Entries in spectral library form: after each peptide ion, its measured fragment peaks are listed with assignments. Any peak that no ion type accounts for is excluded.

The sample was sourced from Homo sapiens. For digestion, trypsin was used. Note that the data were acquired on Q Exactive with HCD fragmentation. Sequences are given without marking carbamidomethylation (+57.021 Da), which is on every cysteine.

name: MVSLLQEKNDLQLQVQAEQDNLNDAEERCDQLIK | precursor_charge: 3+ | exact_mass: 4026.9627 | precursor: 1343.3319
Peak m/z	RA	label
129.102	42.7	y1-H2O
130.086	34.9	y1-NH3
147.113	67.3	y1
203.121	77.5	a2
231.116	61.1	b2
242.150	41.1	int LQ
260.197	55.9	y2
300.137	63.1	b3-H2O
314.207	26.0	int SLL
318.148	80.8	b3
373.281	24.1	y3
403.237	24.1	a4
413.221	85.0	b4-H2O
431.232	50.2	b4
484.311	25.0	y4-NH3
501.339	100.0	y4
516.321	22.2	a5
544.316	43.2	b5
631.313	80.0	y10 2+
672.374	23.9	b6
700.363	23.4	b12 2+
801.417	28.4	b7
859.411	77.8	y14 2+
932.497	19.7	y7
1080.993	25.7	y18 2+
1145.024	24.1	y19 2+
1158.582	30.5	b10
1194.560	24.9	y20 2+
1261.621	45.3	y10
1271.666	21.0	b11
Probability correct: 99%

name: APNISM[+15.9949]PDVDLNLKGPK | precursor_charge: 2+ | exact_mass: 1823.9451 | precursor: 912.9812
Peak m/z	RA	label
129.102	14.5	y1-H2O
141.102	10.7	a2
147.113	5.7	y1
169.097	9.3	b2
200.139	6.9	int NI-CO
212.103	19.8	int PN
228.134	5.0	int NI
244.165	5.7	y2
283.140	29.5	b3
301.186	25.9	y3
325.186	15.1	int PNI
368.229	31.4	a4
396.224	22.5	b4
429.281	11.3	y4
465.246	6.8	b5-H2O
483.256	9.6	b5
542.367	5.5	y5
566.292	5.3	b6-CH4SO
598.335	6.0	y11 2+
612.279	11.6	b6-H2O
630.289	15.7	b6
656.409	5.5	y6
769.490	13.6	y7
877.460	6.0	y16 2+
877.960	9.4	y16 2+ M+1
880.979	17.5	precursor-CH4SO 2+
884.517	10.4	y8
983.587	10.5	y9
1098.619	5.4	y10
1195.665	100.0	y11
1278.706	9.5	y12-CH4SO
1342.702	10.0	y12
1365.736	27.2	y13-CH4SO
1429.733	24.5	y13
Probability correct: 99%

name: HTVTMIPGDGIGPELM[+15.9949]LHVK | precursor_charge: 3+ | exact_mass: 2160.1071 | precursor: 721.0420
Peak m/z	RA	label
110.071	25.7	immonium H
127.086	9.8	int PG-CO
147.112	12.2	y1
155.081	15.6	int PG
239.113	19.3	b2
246.181	9.0	y2
270.108	25.4	int PGD
284.124	11.4	int GPE
327.129	51.4	int PGDG
383.239	15.3	y3
440.211	10.2	int PGDGI
488.284	10.4	y9-CH4SO 2+
491.772	34.2	y8 2+
496.322	11.3	y4
520.282	31.6	y9 2+
552.258	25.0	b5-H2O
570.269	39.7	b5
643.357	13.4	y5
655.358	18.0	a6
665.342	48.8	b6-H2O
683.352	100.0	b6
692.442	9.4	y6-CH4SO
707.885	8.6	y14-CH4SO 2+
739.884	17.2	y14 2+
756.441	20.3	y6
885.483	14.8	y7
918.538	23.0	y8-CH4SO
975.559	49.4	y9-CH4SO
982.537	41.2	y8
991.462	13.4	b10-H2O
1009.474	55.6	b10
1039.557	78.8	y9
1122.555	11.4	b11
Probability correct: 99%